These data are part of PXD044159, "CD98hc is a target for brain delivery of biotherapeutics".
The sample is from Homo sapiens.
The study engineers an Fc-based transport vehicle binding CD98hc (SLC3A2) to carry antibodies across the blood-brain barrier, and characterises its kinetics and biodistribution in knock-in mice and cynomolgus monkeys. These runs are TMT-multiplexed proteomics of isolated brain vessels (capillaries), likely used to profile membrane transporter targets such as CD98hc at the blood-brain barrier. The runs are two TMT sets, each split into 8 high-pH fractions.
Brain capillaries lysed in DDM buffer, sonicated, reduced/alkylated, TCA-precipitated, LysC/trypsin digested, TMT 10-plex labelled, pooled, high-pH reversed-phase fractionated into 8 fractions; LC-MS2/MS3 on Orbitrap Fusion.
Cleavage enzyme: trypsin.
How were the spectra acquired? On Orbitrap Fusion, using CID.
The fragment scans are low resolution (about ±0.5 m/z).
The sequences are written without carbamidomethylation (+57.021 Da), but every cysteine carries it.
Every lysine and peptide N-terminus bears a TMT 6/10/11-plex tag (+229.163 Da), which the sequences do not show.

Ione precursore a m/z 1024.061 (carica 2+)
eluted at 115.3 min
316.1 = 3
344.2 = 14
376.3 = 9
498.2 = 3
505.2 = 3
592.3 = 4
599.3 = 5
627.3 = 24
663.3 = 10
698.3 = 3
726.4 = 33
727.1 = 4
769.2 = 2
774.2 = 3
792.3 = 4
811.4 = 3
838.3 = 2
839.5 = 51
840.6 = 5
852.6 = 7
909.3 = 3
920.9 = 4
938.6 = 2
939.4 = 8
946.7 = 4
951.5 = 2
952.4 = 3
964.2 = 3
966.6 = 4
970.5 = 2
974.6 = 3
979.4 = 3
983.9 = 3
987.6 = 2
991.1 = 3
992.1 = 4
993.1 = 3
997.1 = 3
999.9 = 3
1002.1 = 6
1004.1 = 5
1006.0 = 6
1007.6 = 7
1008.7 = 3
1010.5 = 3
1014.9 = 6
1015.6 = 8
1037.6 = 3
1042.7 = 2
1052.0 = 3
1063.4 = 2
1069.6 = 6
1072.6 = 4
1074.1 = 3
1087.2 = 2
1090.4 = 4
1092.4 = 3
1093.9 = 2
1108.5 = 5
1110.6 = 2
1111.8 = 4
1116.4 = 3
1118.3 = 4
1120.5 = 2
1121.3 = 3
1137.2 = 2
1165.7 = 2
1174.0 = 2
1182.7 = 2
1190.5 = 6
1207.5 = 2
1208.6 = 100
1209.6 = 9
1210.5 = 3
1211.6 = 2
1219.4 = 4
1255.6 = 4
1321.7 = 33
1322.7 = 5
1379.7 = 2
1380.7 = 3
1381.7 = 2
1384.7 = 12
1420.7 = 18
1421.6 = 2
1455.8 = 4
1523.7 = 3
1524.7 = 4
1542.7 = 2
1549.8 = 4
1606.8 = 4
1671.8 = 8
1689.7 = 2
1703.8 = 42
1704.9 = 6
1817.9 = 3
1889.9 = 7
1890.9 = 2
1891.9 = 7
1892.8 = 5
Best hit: NPGEVLPTAFEASEK [confident, 99%]
Modified residues: only the fixed ones
Calculated monoisotopic mass: 2046.1039 Da
Explained intensity: 66%
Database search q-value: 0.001
Taxon: Homo sapiens
Precursor neutral mass: 2046.107 Da
Order taken from the database: P7-T8
Peak assignments: y9 = 1208.6 | b6 = 839.5 | y14 = 1703.8 | b5 = 726.4 | y10 = 1321.7 | b4 = 627.3 | y11 = 1420.7 | b1 = 344.2 | b11 = 1384.7 | y4 = 663.3 | y9 13C = 1209.6 | y1 = 376.3 | y6 = 939.4 | b14 = 1671.8 | y14 13C = 1704.9 | b9 = 1108.5 | b6 13C = 840.6 | a4 = 599.3 | y10 13C = 1322.7 | y3 = 592.3 | b13-H2O = 1524.7 | y13 = 1606.8 | y12 = 1549.8 | b10 = 1255.6 | b12 = 1455.8 | y7 = 1010.5 | a5 = 698.3 | b8 = 1037.6 | a1 = 316.1 | b3 = 498.2 | y2 = 505.2 | a6 = 811.4 | y11 13C = 1421.6 | b13 = 1542.7